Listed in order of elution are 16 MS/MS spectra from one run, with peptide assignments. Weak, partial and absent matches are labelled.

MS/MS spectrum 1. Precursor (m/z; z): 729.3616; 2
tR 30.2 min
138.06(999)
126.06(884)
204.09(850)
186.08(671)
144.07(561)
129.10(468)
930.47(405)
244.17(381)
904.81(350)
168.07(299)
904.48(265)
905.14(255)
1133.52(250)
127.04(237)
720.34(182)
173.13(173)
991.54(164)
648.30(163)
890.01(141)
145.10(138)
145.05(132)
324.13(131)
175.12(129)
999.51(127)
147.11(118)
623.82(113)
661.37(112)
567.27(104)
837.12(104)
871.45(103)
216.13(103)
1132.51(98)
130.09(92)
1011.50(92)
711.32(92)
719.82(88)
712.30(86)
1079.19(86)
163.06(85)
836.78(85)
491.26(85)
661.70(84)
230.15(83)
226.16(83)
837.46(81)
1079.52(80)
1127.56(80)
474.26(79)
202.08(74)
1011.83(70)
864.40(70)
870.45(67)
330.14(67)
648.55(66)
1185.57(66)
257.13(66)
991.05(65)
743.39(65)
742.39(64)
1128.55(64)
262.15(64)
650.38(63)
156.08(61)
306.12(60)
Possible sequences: {"SNQQQQQQNQPK at M+2": "60%", "SNQQQ[+0.9840]QQQNQPK at M+1": "5%", "none of these": "35%"}
Either deamidation, or the instrument picked a heavier isotope.
What each peak is for the leading candidate: 129.10: y1-H2O+, 244.17: y2+, 147.11: y1+, 871.45: y7+ 13C, 130.09: y1-NH3+, 226.16: y2-H2O+, 202.08: b2+, 870.45: y7+, 330.14: b3+, 743.39: y6+ 13C, 742.39: y6+

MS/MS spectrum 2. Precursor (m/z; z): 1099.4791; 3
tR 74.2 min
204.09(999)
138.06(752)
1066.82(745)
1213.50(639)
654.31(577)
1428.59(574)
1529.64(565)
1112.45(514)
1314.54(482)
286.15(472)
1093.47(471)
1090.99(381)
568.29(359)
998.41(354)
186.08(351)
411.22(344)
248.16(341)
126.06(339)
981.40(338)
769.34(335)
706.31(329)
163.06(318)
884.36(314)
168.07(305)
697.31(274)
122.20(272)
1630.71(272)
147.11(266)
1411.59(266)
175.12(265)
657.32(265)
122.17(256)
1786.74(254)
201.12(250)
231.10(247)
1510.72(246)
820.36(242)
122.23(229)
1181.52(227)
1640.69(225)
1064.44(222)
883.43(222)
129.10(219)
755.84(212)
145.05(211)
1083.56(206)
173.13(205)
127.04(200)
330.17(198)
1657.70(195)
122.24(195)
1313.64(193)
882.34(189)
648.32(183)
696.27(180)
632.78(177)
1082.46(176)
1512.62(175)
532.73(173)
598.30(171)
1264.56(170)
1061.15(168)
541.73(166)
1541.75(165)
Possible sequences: {"RES[+79.9663]KDGEVTVTEVEQTNTTNNDDGGEYTK": "90%"}
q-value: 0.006
Taxon: Bombyx mori
What each peak is: 1066.82: prec-H3PO4+++, 1213.50: y11+, 654.31: y6+, 1428.59: y13+, 1529.64: y14+, 1112.45: y10+, 1314.54: y12+, 286.15: b2+, 1093.47: prec-H2O+++, 998.41: y9+, 411.22: y3+, 248.16: y2+, 981.40: b8+, 769.34: y7+, 706.31: b12++, 884.36: y8+, 697.31: b12-H2O++, 147.11: y1+, 657.32: b12-H3PO4++, 1786.74: y16+, 201.12: internal-VT, 231.10: internal-TE, 820.36: b14++, 1181.52: b10+, 1064.44: b9-H2O+, 883.43: b8-H3PO4+, 129.10: y1-H2O+, 755.84: b13++, 173.13: internal-VT-CO, 330.17: internal-EVT, 1657.70: y15+, 1313.64: b12-H3PO4+, 882.34: b7+, 696.27: b5+, 632.78: b11-H2O++, 1082.46: b9+, 1512.62: y14-NH3+, 532.73: b9-H2O++, 598.30: b5-H3PO4+, 541.73: b9++, 1541.75: b14-H3PO4+

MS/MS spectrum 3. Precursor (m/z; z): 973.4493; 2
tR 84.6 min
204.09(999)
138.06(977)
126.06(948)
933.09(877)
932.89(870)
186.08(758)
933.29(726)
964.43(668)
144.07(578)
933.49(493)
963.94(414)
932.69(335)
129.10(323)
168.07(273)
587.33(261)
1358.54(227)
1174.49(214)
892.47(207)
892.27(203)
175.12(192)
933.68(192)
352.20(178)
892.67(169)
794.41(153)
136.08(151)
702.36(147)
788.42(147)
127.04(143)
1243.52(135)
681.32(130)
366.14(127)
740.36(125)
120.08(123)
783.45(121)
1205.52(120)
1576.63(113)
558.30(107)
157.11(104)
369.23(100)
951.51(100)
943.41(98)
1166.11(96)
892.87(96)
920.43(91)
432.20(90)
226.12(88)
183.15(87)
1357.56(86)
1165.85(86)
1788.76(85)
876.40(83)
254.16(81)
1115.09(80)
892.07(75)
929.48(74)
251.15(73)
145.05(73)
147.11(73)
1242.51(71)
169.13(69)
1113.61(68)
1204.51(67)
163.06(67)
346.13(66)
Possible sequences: {"RPLEEDEEEDDFAPPR at M+2": "85%", "none of these": "15%"}
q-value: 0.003
Taxon: Bombyx mori
What each peak is: 587.33: y5+, 175.12: y1+, 352.20: y3-NH3+, 702.36: y6+, 1243.52: b10+ 13C, 740.36: b6+, 120.08: imm(F), 1205.52: y10+ 13C, 157.11: y1-H2O+, 369.23: y3+, 254.16: b2+, 1242.51: b10+, 1204.51: y10+

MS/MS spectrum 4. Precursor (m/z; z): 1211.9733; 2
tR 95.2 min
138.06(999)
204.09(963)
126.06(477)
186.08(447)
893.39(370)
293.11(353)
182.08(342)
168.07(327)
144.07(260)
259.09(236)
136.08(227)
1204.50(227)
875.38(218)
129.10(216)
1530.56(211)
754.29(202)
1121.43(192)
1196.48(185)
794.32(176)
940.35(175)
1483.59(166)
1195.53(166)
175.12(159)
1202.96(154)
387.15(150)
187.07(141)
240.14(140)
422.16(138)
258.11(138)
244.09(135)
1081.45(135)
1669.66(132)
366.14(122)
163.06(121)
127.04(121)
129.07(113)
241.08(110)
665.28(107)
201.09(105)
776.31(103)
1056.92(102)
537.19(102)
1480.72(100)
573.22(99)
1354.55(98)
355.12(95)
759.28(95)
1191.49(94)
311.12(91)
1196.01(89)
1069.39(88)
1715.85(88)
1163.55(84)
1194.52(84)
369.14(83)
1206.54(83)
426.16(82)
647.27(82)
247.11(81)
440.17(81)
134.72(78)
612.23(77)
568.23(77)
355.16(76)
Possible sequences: {"EKDYEEVGMDSAEGEGEGAEEY": "99%"}
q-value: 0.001
Taxon: Bombyx mori
What each peak is: 893.39: b7+, 293.11: y2-H2O+, 182.08: y1+, 136.08: imm(Y), 875.38: b7-H2O+, 1530.56: y15+, 754.29: y7+, 1121.43: b21++, 1196.48: b10+, 794.32: b6+, 940.35: y9+, 1483.59: b13+, 387.15: internal-AEGE, 240.14: b2-H2O+, 422.16: y3-H2O+, 258.11: internal-AEG, 244.09: internal-GEG, 1081.45: b9+, 1669.66: b15+, 665.28: b5+, 776.31: b6-H2O+, 1056.92: b20++, 537.19: internal-DYEE, 1354.55: b12+, 311.12: y2+, 1069.39: y10+, 647.27: b5-H2O+, 440.17: y3+, 568.23: y5+, 355.16: b3-H2O+

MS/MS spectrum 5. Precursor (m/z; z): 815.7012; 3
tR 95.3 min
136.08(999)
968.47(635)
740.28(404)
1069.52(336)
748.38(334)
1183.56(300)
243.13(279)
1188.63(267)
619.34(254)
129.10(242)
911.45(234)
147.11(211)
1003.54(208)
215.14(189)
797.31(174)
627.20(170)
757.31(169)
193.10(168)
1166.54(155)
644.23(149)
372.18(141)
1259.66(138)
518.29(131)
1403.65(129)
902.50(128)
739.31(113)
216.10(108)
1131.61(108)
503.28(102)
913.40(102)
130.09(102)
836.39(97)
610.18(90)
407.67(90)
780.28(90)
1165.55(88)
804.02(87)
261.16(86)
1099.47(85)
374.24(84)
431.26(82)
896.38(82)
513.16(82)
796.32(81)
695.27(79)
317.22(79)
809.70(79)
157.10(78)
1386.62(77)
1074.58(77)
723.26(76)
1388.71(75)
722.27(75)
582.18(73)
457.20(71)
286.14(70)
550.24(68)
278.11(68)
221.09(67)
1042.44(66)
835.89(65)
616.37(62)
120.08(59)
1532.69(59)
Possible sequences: {"[+57.0215]-QDNDNIGVEGYNTGYETSNGIK": "35%", "QD[+57.0215]NDNIGVEGYNTGYETSNGIK": "15%", "QDND[+57.0215]NIGVEGYNTGYETSNGIK": "10%", "none of these": "40%"}
The doubt is over which residue is modified.
What each peak is for the leading candidate: 136.08: imm(Y), 968.47: y9+, 740.28: b6-NH3+, 1069.52: y10+, 748.38: y7+, 1183.56: y11+, 619.34: y6+, 129.10: y1-H2O+, 911.45: y8+, 147.11: y1+, 797.31: b7-NH3+, 627.20: b5-NH3+, 757.31: b6+, 193.10: internal-GY-CO, 1166.54: y11-NH3+, 644.23: b5+, 518.29: y5+, 1403.65: y13+, 739.31: b6-H2O+, 216.10: internal-NT, 913.40: b8+, 130.09: y1-NH3+, 836.39: y16-NH3++, 1165.55: y11-H2O+, 1099.47: b10+, 431.26: y4+, 896.38: b8-NH3+, 513.16: b4-NH3+, 796.32: b7-H2O+, 317.22: y3+, 809.70: prec-H2O+++, 157.10: internal-GV, 1386.62: y13-NH3+, 457.20: internal-NDNI, 286.14: internal-GVE, 278.11: internal-YN, 221.09: internal-GY, 1042.44: b9+, 835.89: y16-H2O++, 1532.69: y14+

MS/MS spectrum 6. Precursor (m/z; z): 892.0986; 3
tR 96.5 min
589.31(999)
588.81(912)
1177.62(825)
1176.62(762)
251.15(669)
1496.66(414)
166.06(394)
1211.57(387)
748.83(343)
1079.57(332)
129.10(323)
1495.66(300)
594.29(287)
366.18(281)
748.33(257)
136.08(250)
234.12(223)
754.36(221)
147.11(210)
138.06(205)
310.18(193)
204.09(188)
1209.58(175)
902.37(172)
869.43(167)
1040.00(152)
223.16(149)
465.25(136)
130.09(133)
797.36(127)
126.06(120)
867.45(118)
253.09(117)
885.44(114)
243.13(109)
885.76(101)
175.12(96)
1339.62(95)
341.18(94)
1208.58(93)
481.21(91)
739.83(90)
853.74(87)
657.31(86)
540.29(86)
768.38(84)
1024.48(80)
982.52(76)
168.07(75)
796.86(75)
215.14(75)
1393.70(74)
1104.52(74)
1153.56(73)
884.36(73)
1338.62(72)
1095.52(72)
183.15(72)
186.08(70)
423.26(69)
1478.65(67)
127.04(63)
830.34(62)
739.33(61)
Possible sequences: {"IHDVEPDKTEDSEPPLTTEDIYK at M+3": "99%"}
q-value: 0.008
Taxon: Bombyx mori
What each peak is: 589.31: y10++ 13C, 588.81: y10++, 1177.62: y10+ 13C, 1176.62: y10+, 251.15: b2+, 1496.66: b13+ 13C, 748.83: b13++ 13C, 1079.57: y9+, 129.10: y1-H2O+, 1495.66: b13+, 594.29: b5+, 366.18: b3+, 748.33: b13++, 136.08: imm(Y), 754.36: y13++, 147.11: y1+, 310.18: y2+, 869.43: y7+, 223.16: a2+, 465.25: b4+, 130.09: y1-NH3+, 797.36: b14++ 13C, 253.09: internal-HD, 341.18: internal-PDK, 481.21: internal-HDVE, 739.83: b13-H2O++ 13C, 657.31: internal-PLTTED, 540.29: y9++, 768.38: y6+, 982.52: y8+, 796.86: b14++, 215.14: internal-LT, 1153.56: y20++, 423.26: y3+, 739.33: b13-H2O++

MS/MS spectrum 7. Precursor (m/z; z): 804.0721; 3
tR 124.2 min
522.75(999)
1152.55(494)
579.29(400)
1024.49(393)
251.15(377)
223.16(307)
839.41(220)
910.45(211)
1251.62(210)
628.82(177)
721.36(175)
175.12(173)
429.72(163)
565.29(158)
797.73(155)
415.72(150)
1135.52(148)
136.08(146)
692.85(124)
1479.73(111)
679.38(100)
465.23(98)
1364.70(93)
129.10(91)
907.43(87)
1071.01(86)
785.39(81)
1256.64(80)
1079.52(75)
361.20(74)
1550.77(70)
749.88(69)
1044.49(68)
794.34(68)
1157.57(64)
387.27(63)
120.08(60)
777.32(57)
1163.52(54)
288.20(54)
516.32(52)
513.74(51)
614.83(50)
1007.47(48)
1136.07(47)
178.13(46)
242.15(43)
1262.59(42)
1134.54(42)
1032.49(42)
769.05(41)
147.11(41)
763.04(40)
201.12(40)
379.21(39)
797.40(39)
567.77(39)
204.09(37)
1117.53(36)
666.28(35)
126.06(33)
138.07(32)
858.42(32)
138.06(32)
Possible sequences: {"HLQLNDHADLVQNAC[+57.0215]YEVLR at M+2": "99%"}
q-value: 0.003
What each peak is: 522.75: b9++, 1152.55: y9+, 579.29: b10++, 1024.49: y8+, 251.15: b2+, 223.16: a2+, 839.41: y6+, 910.45: y7+, 1251.62: y10+, 628.82: b11++, 721.36: b6+, 175.12: y1+, 429.72: b7++, 797.73: prec-NH3+++, 1135.52: y9-NH3+, 136.08: imm(Y), 692.85: b12++, 1479.73: y12+, 679.38: y5+, 465.23: b8++, 1364.70: y11+, 1071.01: y18-NH3++, 785.39: b14++, 1256.64: b11+, 1079.52: y18++, 361.20: b3-H2O+, 1550.77: y13+, 749.88: b13++, 1044.49: b9+, 1157.57: b10+, 387.27: y3+, 288.20: y2+, 516.32: y4+, 513.74: b9-H2O++, 1007.47: y8-NH3+, 1136.07: y19++, 242.15: internal-LQ, 1134.54: y9-H2O+, 379.21: b3+, 797.40: prec-H2O+++, 567.77: y9-H2O++, 1117.53: b19++, 858.42: b7+

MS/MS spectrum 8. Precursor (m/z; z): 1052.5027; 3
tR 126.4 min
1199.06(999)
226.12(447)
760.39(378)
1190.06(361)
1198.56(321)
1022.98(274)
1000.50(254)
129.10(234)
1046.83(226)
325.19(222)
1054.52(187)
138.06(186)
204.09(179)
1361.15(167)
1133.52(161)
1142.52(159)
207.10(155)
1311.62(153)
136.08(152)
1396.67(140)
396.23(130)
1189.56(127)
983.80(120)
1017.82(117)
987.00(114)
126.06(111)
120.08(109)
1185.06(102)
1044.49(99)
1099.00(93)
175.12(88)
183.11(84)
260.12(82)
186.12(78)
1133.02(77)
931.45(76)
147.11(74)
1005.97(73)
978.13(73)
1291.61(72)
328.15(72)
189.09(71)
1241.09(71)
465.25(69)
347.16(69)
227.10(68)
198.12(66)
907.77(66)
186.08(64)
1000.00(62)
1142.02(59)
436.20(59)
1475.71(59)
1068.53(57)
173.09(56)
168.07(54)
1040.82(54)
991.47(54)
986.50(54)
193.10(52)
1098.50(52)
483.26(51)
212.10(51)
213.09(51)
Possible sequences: {"GKPETITYFADETGYHAQGESIPQVASATS": "60%", "none of these": "40%"}
What each peak is: 760.39: y8+, 1190.06: b22-NH3++, 1198.56: b22++, 1046.83: prec-NH3+++, 325.19: internal-PQV, 1133.52: y22++, 1142.52: b21++ 13C, 207.10: y2+, 136.08: imm(Y), 396.23: internal-PQVA, 1189.56: b22-H2O++, 120.08: imm(F), 1099.00: b20++ 13C, 260.12: y3-H2O+, 186.12: b2+, 328.15: internal-PET, 189.09: y2-H2O+, 347.16: y4-H2O+, 1142.02: b21++, 436.20: y5+, 1098.50: b20++, 483.26: internal-PQVAS

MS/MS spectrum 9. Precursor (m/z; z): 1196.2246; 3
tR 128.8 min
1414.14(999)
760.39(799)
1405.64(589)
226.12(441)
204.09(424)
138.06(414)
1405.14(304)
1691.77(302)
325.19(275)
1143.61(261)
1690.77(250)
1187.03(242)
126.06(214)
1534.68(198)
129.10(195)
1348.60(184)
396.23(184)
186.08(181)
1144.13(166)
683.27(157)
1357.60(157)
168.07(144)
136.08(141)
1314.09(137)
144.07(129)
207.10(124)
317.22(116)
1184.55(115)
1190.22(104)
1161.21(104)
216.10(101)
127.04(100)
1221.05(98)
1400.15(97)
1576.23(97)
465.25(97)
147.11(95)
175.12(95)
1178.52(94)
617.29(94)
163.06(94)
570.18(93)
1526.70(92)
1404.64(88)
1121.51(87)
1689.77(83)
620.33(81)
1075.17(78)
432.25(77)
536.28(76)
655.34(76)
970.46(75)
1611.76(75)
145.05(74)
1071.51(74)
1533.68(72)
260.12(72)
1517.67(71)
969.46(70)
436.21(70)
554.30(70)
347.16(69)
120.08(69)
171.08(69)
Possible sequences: {"TNTDGKPETITYFADETGYHAQGESIPQVASATS": "90%"}
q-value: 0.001
What each peak is: 1414.14: b26++, 760.39: y8+, 1405.64: b26-NH3++, 226.12: internal-PQ, 1405.14: b26-H2O++, 325.19: internal-PQV, 1348.60: b25-H2O++, 396.23: internal-PQVA, 1357.60: b25++, 136.08: imm(Y), 1314.09: b24++, 207.10: y2+, 1190.22: prec-H2O+++, 216.10: b2+, 1221.05: b22++, 1576.23: b29++, 617.29: b6+, 1526.70: b28++, 1121.51: b20++, 1611.76: b30++, 260.12: y3-H2O+, 436.21: y5+, 554.30: internal-PQVASA, 347.16: y4-H2O+, 120.08: imm(F)

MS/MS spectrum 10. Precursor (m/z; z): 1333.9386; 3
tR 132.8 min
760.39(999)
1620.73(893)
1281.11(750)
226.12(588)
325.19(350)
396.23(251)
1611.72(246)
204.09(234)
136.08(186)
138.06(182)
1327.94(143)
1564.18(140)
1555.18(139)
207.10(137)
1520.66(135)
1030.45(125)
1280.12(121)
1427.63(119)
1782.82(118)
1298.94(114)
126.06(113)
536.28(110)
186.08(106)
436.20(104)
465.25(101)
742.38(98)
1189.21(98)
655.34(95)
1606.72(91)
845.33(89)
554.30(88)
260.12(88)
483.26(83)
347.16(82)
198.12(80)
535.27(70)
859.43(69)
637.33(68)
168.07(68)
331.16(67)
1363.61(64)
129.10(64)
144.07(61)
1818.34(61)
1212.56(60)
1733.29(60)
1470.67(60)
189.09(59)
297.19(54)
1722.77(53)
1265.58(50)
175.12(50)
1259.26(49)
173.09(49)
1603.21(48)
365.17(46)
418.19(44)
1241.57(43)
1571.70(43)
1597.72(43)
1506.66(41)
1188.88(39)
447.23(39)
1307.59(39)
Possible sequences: {"YSYTNTDGKPETITYFADETGYHAQGESIPQVASATS": "90%"}
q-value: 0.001
What each peak is: 760.39: y8+, 1620.73: b29++, 226.12: internal-PQ, 325.19: internal-PQV, 396.23: internal-PQVA, 1611.72: b29-H2O++, 136.08: imm(Y), 1327.94: prec-H2O+++, 1564.18: b28++, 1555.18: b28-H2O++, 207.10: y2+, 1520.66: b27++, 1030.45: b9+, 1427.63: b25++, 1782.82: b32++, 436.20: y5+, 742.38: y8-H2O+, 845.33: b7+, 554.30: internal-PQVASA, 260.12: y3-H2O+, 483.26: internal-PQVAS, 347.16: y4-H2O+, 198.12: internal-PQ-CO, 535.27: y6+, 331.16: internal-ASAT, 1363.61: b24++, 1818.34: b33++, 1733.29: b31++, 1470.67: b13+, 189.09: y2-H2O+, 1265.58: y24++, 173.09: internal-AT, 365.17: y4+, 418.19: y5-H2O+

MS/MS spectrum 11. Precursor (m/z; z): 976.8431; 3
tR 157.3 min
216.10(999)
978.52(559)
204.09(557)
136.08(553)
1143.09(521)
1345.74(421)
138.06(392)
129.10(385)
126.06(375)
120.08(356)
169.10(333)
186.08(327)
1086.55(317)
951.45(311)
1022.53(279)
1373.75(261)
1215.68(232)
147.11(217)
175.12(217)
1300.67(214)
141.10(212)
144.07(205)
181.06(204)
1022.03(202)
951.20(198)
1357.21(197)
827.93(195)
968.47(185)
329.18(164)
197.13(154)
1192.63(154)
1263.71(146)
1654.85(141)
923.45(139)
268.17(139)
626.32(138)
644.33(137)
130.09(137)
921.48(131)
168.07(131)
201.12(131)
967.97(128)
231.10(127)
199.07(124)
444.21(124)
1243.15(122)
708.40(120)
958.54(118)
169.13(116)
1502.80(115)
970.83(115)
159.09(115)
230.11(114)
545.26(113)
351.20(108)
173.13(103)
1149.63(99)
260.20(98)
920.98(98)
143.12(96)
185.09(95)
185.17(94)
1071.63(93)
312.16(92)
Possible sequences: {"SQLDTVLETTSVN[+0.9840]GHPVLINEYEQLK": "95%"}
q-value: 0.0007
What each peak is: 216.10: b2+, 136.08: imm(Y), 1143.09: y20++, 1345.74: y11+, 129.10: y1-H2O+, 1086.55: y19++, 1022.53: y18++ 13C, 147.11: y1+, 1300.67: y23++, 1022.03: y18++, 1357.21: y24++, 827.93: y14++, 329.18: b3+, 197.13: internal-PV, 1192.63: y21++, 1654.85: y14+, 923.45: y7+, 626.32: b6-H2O+, 644.33: b6+, 130.09: y1-NH3+, 921.48: y16++ 13C, 201.12: internal-TV, 231.10: internal-ET, 199.07: b2-NH3+, 444.21: b4+, 1243.15: y22++, 169.13: internal-PV-CO, 970.83: prec-H2O+++, 545.26: b5+, 173.13: internal-TV-CO, 1149.63: y9+, 260.20: y2+, 920.98: y16++, 312.16: b3-NH3+

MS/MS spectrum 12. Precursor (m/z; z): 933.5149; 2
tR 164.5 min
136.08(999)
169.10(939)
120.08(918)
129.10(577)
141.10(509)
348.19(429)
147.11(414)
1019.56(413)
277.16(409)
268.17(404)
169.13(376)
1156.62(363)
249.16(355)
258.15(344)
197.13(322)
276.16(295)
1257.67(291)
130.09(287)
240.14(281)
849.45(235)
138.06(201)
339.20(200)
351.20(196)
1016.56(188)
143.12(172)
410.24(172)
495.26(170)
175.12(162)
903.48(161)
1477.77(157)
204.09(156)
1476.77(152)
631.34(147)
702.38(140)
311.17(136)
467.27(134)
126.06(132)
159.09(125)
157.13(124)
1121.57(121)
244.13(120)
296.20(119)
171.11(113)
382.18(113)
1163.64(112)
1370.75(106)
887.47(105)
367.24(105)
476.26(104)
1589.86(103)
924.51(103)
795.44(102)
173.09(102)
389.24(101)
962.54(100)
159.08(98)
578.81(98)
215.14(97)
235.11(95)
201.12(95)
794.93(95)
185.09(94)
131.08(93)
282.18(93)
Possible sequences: {"IYAFLTHGIFAGNAIEK at M+1": "99%"}
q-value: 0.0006
Taxon: Bombyx mori
What each peak is: 136.08: imm(Y), 120.08: imm(F), 129.10: y1-H2O+, 348.19: b3+, 147.11: y1+, 1019.56: y10+, 277.16: b2+, 1156.62: y11+, 249.16: a2+, 258.15: y2-H2O+, 197.13: internal-LT-H2O, 276.16: y2+, 1257.67: y12+, 130.09: y1-NH3+, 849.45: y8+, 1016.56: b9+, 143.12: internal-GI-CO, 495.26: b4+, 903.48: b8+, 1477.77: b14+ 13C, 1476.77: b14+, 631.34: y6+, 702.38: y7+, 467.27: a4+, 171.11: internal-GI, 382.18: internal-YAF, 1163.64: b10+, 1370.75: y13+, 1589.86: b15+, 795.44: b15++, 389.24: y3+, 962.54: y9+, 578.81: y11++, 215.14: internal-LT, 235.11: internal-YA, 794.93: y15++

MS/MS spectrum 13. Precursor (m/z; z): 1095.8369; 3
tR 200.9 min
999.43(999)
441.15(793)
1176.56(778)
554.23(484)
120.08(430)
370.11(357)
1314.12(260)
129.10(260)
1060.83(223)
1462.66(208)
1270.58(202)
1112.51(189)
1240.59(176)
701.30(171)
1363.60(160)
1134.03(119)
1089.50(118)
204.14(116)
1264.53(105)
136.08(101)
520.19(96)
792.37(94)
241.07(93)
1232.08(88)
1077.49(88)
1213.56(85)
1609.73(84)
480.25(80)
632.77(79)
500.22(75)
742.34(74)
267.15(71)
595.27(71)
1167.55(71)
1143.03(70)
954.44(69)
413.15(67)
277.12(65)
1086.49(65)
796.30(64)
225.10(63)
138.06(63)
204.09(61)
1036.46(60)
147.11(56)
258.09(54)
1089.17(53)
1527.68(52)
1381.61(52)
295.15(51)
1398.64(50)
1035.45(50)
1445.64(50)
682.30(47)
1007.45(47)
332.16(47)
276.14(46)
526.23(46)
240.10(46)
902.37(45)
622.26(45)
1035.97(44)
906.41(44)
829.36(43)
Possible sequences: {"SHSYFGLNENDVVFFEQGTLPC[+57.0215]FDFEGK at M+2": "99%"}
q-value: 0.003
Taxon: Bombyx mori
What each peak is: 999.43: y8+, 120.08: imm(F), 129.10: y1-H2O+, 1462.66: b13+, 1270.58: y11+, 1112.51: y9+, 1363.60: b12+, 1134.03: b20-H2O++, 1089.50: prec-NH3+++, 204.14: y2+, 1264.53: b11+, 136.08: imm(Y), 520.19: internal-PC[+57.0215]FD, 792.37: b7+, 1077.49: b19-H2O++, 1213.56: y10+, 1609.73: b14+, 480.25: y4+, 632.77: b11++, 500.22: y8++, 742.34: y6+, 267.15: internal-FF-CO, 595.27: y5+, 1143.03: b20++, 277.12: internal-FE, 1086.49: b19++, 796.30: internal-PC[+57.0215]FDFE, 225.10: b2+, 1036.46: b9+ 13C, 147.11: y1+, 258.09: internal-PC[+57.0215], 1089.17: prec-H2O+++, 1527.68: y13+, 1381.61: y12-NH3+, 295.15: internal-FF, 1398.64: y12+, 1035.45: b9+, 1445.64: b13-NH3+, 682.30: b12++, 1007.45: b17++, 902.37: y7+, 622.26: b5+, 1035.97: b18++, 906.41: b8+, 829.36: y14-NH3++

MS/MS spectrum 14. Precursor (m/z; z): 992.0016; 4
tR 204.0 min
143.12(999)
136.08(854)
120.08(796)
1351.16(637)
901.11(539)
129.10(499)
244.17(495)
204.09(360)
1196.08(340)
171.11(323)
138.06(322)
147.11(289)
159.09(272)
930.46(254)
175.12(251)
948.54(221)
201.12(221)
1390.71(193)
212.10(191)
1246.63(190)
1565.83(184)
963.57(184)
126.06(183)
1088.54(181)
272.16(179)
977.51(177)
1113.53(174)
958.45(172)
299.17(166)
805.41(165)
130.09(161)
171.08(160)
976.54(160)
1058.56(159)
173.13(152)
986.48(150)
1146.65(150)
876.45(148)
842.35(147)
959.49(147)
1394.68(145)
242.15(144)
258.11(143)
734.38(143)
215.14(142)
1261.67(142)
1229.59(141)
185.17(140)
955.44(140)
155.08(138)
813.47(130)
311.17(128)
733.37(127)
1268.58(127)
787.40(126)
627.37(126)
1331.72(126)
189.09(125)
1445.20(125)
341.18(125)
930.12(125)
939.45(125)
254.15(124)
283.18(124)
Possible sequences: {"GITSFDLAATVTSPGGVSEDAEIQEVEDGLYSVHFVPK": "90%"}
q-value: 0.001
What each peak is: 143.12: a2+, 136.08: imm(Y), 120.08: imm(F), 1351.16: y25++, 901.11: y25+++, 129.10: y1-H2O+, 244.17: y2+, 1196.08: y21++, 171.11: b2+, 147.11: y1+, 930.46: y26+++ 13C, 201.12: internal-TV, 1390.71: y12+, 212.10: internal-PGG, 272.16: b3+, 805.41: b8+, 130.09: y1-NH3+, 171.08: internal-TS-H2O, 976.54: y8+, 1058.56: b11-H2O+, 173.13: internal-TV-CO, 1146.65: y10+, 876.45: b9+, 959.49: b10-H2O+, 1394.68: y26++, 242.15: internal-IQ, 258.11: internal-QE, 734.38: b7+, 215.14: internal-IT, 1261.67: y11+, 155.08: internal-PG, 813.47: y7+, 311.17: internal-PGGV, 787.40: b8-H2O+, 627.37: y5+, 189.09: internal-TS, 1445.20: y27++, 341.18: b4-H2O+, 930.12: y26+++, 254.15: b3-H2O+

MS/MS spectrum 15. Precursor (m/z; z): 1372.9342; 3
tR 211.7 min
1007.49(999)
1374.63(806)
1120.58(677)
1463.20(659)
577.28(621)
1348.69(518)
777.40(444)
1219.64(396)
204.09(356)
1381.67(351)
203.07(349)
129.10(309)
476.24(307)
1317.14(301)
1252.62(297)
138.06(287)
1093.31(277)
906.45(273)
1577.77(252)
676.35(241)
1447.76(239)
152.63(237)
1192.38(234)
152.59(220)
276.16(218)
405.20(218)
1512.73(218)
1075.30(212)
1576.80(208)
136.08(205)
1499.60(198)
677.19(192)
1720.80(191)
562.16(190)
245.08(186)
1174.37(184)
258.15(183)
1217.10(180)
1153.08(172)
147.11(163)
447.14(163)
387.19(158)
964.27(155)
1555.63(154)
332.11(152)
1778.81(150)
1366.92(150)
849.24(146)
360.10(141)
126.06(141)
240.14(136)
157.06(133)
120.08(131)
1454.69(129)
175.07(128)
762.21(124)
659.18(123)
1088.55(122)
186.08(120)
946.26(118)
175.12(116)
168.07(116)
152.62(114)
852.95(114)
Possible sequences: unassigned

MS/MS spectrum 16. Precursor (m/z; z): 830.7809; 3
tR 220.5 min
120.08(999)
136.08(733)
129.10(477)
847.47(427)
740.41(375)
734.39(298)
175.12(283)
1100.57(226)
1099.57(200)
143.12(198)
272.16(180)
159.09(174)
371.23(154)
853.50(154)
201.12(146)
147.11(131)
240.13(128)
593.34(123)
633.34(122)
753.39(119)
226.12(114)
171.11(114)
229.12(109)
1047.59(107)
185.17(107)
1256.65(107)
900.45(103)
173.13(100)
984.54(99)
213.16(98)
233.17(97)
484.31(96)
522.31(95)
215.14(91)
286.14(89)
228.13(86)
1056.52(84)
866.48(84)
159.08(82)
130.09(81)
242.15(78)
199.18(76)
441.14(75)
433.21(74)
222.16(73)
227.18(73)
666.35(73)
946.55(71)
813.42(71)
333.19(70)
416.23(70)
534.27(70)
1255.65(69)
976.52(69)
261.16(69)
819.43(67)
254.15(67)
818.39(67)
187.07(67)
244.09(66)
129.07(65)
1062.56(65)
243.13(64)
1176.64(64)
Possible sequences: {"SALVILAQGAEEMETVITVDMLR at M+1": "95%"}
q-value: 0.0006
Taxon: Bombyx mori
What each peak is: 847.47: y7+, 734.39: y6+, 175.12: y1+, 1100.57: y20-H2O++, 272.16: b3+, 371.23: b4+, 633.34: y5+, 1047.59: y9+, 484.31: b5+, 159.08: b2+, 534.27: y4+, 254.15: b3-H2O+, 1176.64: y10+

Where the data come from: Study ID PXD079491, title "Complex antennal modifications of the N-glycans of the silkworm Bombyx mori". The specimen is from Bombyx mori. Proteolysis: trypsin. The measurements used Q Exactive HF as the mass spectrometer and HCD for fragmentation.